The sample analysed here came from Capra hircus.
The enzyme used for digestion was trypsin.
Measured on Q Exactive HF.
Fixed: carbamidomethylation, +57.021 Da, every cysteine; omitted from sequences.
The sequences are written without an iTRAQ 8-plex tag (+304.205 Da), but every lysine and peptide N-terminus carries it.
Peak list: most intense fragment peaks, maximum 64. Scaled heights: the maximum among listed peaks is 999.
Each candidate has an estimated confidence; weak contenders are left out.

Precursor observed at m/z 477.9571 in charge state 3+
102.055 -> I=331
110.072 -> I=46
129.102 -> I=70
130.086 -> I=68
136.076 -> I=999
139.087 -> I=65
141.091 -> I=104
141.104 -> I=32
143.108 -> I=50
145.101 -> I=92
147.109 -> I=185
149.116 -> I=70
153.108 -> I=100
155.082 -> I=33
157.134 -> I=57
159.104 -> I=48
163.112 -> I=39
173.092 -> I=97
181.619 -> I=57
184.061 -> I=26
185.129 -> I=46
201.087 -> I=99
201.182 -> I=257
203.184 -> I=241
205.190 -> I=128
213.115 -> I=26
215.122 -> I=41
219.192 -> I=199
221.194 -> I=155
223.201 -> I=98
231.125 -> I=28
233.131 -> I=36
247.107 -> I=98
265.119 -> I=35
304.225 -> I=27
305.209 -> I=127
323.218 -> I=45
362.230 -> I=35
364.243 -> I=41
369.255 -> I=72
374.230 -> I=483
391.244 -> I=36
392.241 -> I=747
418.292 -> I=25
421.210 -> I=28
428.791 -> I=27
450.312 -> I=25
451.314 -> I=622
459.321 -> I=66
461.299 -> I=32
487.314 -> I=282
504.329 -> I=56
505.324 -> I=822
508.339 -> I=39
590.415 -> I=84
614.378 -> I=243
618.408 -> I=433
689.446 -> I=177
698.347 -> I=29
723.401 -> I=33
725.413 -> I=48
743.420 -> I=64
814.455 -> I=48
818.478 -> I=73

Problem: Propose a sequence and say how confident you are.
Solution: SILAEYK
ID confidence: 99%

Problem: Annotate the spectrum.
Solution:
102.055	imm E
136.076	imm Y
173.092	int AE-CO
201.087	int AE
305.209	intact tag
364.243	a1
392.241	b1
451.314	y1
487.314	b2-H2O
505.324	b2
590.415	a3
614.378	y2
618.408	b3
689.446	b4
725.413	y3-H2O
743.420	y3
814.455	y4

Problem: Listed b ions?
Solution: b1, b2, b3 and b4.

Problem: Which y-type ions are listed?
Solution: y1, y2, y3 and y4.